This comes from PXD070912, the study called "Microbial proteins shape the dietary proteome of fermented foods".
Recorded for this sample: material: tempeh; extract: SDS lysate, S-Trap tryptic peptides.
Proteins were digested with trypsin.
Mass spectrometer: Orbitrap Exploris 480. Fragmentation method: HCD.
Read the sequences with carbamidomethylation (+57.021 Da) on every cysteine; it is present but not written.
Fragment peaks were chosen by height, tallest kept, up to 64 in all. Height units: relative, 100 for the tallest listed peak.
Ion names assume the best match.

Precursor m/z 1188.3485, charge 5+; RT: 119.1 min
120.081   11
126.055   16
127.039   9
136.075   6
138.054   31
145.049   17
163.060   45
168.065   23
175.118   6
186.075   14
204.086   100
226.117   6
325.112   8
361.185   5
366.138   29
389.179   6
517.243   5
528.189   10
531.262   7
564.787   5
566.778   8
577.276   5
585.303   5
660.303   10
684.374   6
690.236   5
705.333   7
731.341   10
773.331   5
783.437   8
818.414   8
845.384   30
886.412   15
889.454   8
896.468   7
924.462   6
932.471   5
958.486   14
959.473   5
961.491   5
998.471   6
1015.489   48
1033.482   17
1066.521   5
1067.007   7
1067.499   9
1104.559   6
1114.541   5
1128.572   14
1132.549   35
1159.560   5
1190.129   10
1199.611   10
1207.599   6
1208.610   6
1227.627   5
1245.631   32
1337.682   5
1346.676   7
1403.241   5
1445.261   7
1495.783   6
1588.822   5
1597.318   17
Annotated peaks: nothing assigned
Top candidate: no peptide assigned
Neutral mass: 5936.706 Da